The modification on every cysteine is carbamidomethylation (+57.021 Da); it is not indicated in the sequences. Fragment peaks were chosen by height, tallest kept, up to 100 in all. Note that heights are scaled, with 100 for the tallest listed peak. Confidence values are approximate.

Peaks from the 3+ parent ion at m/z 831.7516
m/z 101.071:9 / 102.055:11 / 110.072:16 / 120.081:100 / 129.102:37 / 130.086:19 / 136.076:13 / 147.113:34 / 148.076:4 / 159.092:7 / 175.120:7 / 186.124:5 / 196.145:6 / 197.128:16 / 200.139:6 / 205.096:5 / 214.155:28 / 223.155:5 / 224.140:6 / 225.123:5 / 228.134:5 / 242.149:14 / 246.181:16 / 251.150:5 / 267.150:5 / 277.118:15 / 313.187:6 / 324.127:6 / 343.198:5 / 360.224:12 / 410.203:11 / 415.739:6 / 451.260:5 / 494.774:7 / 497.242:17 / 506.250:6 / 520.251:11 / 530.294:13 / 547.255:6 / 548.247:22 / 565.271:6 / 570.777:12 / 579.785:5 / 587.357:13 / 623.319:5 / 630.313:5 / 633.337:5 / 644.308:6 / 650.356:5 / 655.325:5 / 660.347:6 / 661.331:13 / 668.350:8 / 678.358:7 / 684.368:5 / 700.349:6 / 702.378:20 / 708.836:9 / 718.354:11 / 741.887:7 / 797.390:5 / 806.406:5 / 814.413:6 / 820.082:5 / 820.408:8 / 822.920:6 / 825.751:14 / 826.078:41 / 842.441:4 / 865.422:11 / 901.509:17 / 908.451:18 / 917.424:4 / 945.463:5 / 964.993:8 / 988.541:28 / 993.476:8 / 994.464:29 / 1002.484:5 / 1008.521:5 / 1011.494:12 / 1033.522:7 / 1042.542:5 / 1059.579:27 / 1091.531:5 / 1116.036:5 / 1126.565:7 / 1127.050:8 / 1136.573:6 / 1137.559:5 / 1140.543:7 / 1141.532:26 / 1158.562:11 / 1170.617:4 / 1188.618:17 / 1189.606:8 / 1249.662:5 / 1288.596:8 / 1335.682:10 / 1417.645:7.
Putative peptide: QLADHLGFEFFEASAKDNINVK
Chance of being right: 99%
Molecular formula: C113H169N29O35; Calculated monoisotopic mass: 2492.2336 Da; Matched intensity: 82%; Bonds covered: 18 of 21; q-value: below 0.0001; Protein match: Ras-related protein Rab-3A (Rab3a, P63011); Position in protein: 152-173; Taxon: Mus musculus; Precursor neutral mass: 2492.233 Da; Residues whose order the peaks leave open: Q1-L2, G7-F8, N18-I19
Peak assignments:
147.113,y1
246.181,y2
360.224,y3
587.357,y5
702.378,y6
415.739,y7(2+)
901.509,y8
451.260,y8(2+)
988.541,y9
494.774,y9(2+)
1059.579,y10
530.294,y10(2+)
1188.618,y11
1335.682,y12
668.350,y12(2+)
741.887,y13(2+)
806.406,y14(2+)
908.451,y16(2+)
964.993,y17(2+)
1033.522,y18(2+)
1126.565,y20(2+)
242.149,b2
313.187,b3
565.271,b5
678.358,b6
1011.494,b9
506.250,b9(2+)
1158.562,b10
579.785,b10(2+)
129.102,y1-H2O
130.086,y1-NH3
343.198,y3-NH3
684.368,y6-H2O
1042.542,y10-NH3
1170.617,y11-H2O
797.390,y14-H2O(2+)
224.140,b2-H2O
225.123,b2-NH3
410.203,b4-H2O
547.255,b5-H2O
548.247,b5-NH3
660.347,b6-H2O
661.331,b6-NH3
718.354,b7-NH3
865.422,b8-NH3
993.476,b9-H2O
994.464,b9-NH3
497.242,b9-H2O(2+)
1140.543,b10-H2O
1141.532,b10-NH3
570.777,b10-H2O(2+)
1288.596,b11-NH3
644.308,b11-H2O(2+)
1417.645,b12-NH3
708.836,b12-H2O(2+)
1116.036,b20-NH3(2+)
101.071,a1
214.155,a2
825.751,parent-H2O(3+)
826.078,parent-NH3(3+)
200.139,internal AK
205.096,internal GF
223.155,internal HL-CO
228.134,internal NI
251.150,internal HL
277.118,internal FE
102.055,Imm-E
110.072,Imm-H
120.081,Imm-F

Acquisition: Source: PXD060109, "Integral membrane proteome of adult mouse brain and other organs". Sample from Mus musculus. Sample conditions: genotype: wild type; material: forebrain; extract: integral membrane fraction (carbonate-extracted); time: adult. Digestion enzyme: trypsin.